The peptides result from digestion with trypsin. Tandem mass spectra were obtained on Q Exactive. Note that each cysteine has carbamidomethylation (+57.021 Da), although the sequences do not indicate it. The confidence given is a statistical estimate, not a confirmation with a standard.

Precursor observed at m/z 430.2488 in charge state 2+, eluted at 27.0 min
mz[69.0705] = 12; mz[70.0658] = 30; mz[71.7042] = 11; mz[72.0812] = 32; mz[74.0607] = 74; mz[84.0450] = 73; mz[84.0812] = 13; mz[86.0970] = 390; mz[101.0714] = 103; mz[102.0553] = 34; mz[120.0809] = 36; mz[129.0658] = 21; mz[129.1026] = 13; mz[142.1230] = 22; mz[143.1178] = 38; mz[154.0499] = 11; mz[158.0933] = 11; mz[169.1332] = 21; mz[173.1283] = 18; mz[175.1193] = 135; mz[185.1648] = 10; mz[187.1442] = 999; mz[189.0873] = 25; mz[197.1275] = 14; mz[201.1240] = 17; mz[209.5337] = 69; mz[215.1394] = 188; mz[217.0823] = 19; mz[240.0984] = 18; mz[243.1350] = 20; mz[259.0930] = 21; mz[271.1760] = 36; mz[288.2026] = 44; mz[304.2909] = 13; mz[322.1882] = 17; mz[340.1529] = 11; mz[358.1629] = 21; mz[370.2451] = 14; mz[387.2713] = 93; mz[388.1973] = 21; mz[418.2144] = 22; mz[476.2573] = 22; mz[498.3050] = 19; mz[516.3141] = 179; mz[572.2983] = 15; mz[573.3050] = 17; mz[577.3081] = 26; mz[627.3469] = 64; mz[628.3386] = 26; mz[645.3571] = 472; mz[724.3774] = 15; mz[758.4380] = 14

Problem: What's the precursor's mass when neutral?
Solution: 858.483 Da, found by subtracting 1.00728 from the m/z and multiplying the difference by 2.

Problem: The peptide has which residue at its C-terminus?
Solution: R = arginine.

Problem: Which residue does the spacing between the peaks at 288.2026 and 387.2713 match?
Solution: The gap amounts to 99.0687; the matching residue is valine (V) at residue mass 99.0684.

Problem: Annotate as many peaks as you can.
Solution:
y1: 175.1193
y2: 288.2026
y3: 387.2713
y4: 516.3141
y5: 645.3571
y6: 758.4380
b2: 215.1394
b5: 572.2983
y1-NH3: 158.0933
y2-NH3: 271.1760
y3-NH3: 370.2451
y4-H2O: 498.3050
y5-H2O: 627.3469
b2-H2O: 197.1275
a1: 74.0607
a2: 187.1442
internal-LE: 243.1350
internal-EE: 259.0930
internal-EEV-H2O: 340.1529
internal-EEV: 358.1629
imm V: 72.0812
imm E-H2O: 84.0450
imm L/I: 86.0970
imm E: 102.0553

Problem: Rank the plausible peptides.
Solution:
#1 TLEEVIR [99%]